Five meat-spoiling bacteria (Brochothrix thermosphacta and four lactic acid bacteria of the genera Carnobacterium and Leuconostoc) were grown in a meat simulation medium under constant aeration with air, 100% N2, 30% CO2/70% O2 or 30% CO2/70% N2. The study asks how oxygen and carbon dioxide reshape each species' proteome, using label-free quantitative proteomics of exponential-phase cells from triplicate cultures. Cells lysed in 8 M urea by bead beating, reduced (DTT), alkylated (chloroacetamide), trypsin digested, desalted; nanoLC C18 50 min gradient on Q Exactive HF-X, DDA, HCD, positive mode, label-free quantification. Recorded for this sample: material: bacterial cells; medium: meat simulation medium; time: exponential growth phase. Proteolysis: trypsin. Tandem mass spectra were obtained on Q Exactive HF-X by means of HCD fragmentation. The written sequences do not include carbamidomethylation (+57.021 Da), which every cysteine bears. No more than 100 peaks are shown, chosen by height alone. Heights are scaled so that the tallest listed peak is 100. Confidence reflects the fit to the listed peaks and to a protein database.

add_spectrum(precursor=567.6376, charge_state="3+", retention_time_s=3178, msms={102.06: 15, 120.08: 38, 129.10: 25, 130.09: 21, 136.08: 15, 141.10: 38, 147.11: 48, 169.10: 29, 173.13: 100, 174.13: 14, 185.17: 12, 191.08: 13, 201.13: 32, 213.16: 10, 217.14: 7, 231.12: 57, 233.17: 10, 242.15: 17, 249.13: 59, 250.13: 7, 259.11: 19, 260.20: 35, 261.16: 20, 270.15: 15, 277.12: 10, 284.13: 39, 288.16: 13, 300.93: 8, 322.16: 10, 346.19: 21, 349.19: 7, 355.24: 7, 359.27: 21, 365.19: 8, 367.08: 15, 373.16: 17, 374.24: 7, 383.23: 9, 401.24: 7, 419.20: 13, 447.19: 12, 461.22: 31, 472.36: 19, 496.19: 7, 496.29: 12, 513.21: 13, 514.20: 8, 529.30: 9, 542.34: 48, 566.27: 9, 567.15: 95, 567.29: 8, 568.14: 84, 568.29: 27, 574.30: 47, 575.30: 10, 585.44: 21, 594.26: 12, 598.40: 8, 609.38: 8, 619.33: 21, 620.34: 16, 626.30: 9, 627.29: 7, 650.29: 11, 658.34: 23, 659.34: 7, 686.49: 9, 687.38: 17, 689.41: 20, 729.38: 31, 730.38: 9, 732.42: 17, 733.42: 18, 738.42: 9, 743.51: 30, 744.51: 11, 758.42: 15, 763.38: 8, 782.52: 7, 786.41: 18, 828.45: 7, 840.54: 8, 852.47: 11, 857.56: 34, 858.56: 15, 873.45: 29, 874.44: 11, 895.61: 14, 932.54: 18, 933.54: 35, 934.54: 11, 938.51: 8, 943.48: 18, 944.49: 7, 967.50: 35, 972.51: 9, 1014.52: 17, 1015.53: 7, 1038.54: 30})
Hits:
1. RMLQEAVDALIDNGR, probability 0.99
Calculated monoisotopic mass: 1699.8676 Da
Error: +13.8 ppm
Matched intensity: 23%
Backbone bonds with an ion: 10 of 14
Measured neutral mass: 1699.891 Da
Fragment annotation: 102.06 Imm-E | 201.13 b3^2 | 231.12 y4^2 | 346.19 y3 | 365.19 b6^2 | 383.23 b3-H2O | 401.24 b3 | 461.22 y4 | 529.30 b4 | 574.30 y5 | 575.30 y5 isotope | 658.34 b5 | 659.34 b5 isotope | 687.38 y6 | 729.38 b6 | 730.38 b6 isotope | 758.42 y7 | 828.45 b7 | 873.45 y8 | 874.44 y8 isotope | 943.48 b8 | 944.49 b8 isotope | 972.51 y9 | 1014.52 b9 | 1015.53 b9 isotope
Further peaks fit a co-eluting peptide: EFNGTLLVIK (2+, m/z 567.34): 147.11 y1 | 260.20 y2 | 277.12 b2 | 359.27 y3 | 472.36 y4 | 585.44 y5 | 686.49 y6 | 743.51 y7 | 857.56 y8